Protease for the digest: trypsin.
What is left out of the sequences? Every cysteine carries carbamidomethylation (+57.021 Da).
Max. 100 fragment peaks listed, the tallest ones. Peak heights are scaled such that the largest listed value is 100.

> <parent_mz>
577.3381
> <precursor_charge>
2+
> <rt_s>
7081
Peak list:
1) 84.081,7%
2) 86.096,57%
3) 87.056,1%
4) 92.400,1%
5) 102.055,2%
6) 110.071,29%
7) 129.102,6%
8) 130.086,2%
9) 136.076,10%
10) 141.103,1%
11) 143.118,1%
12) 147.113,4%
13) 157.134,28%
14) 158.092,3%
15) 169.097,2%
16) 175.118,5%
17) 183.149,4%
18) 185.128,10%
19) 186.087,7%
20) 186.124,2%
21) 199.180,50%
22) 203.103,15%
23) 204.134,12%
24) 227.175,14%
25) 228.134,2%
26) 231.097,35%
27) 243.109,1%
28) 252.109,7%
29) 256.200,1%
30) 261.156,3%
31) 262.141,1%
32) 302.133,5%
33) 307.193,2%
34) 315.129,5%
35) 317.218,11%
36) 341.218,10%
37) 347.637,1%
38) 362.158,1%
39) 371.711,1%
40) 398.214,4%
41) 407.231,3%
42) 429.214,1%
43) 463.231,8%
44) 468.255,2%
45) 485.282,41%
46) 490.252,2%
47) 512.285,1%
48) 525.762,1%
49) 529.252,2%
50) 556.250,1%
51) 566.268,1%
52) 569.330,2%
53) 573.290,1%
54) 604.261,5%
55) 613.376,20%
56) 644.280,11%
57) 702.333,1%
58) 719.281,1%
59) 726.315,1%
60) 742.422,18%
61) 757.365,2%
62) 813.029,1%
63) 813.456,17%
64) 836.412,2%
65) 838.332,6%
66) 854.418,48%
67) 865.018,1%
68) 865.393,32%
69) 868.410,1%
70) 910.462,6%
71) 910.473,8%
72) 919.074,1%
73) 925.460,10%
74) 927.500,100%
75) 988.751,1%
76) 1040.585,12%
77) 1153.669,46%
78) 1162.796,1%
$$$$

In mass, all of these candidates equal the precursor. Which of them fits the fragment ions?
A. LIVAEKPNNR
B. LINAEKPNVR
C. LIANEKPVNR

Selected: B, LINAEKPNVR.

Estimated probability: 0.99
Peak annotations: 84.081 [imm. K-NH3], 86.096 [imm. L/I], 87.056 [imm. N], 102.055 [imm. E], 158.092 [y1-NH3], 175.118 [y1], 186.087 [internal NA], 199.180 [a2], 227.175 [b2], 228.134 [internal IN], 307.193 [y5 2+], 315.129 [internal NAE], 341.218 [b3], 371.711 [y6 2+], 407.231 [y7 2+], 468.255 [y4-NH3], 485.282 [y4], 512.285 [y9-NH3 2+], 613.376 [y5], 742.422 [y6], 813.456 [y7], 910.473 [y8-NH3], 927.500 [y8], 1040.585 [y9], 1153.669 [p]